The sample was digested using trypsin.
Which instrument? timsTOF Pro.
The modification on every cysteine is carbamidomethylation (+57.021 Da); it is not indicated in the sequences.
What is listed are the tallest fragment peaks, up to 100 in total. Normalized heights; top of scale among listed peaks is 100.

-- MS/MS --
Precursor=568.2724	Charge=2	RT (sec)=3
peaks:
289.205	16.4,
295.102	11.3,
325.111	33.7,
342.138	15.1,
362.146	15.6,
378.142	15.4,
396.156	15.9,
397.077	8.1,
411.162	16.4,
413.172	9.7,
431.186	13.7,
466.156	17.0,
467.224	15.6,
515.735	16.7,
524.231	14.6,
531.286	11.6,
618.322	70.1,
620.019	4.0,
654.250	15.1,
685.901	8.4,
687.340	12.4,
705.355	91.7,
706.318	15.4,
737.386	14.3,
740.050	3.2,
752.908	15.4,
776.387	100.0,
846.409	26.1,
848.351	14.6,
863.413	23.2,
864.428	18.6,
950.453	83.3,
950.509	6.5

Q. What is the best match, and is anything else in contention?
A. ANSSASSQDIR, 0.99

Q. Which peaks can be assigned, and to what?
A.
- y4, 531.286
- y5 +S, 618.322
- y6 +S, 705.355
- y7 +A, 776.387
- y8 +S, 863.413
- y9 +S, 950.453
- b5, 431.186
- b9, 848.351
- y6-18, 687.340
- y8-17, 846.409
- y9-17^2+, 467.224
- y10-17^2+, 524.231
- b4-18, 342.138
- b5-18, 413.172

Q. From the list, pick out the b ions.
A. b5 and b9.

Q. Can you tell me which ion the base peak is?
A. The signal at m/z 776.387 is annotated y7: the last 7 residues (ASSQDIR), charge 1+.

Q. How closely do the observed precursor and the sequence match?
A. From the calculated m/z, 568.2705, an error of +3.3 ppm follows.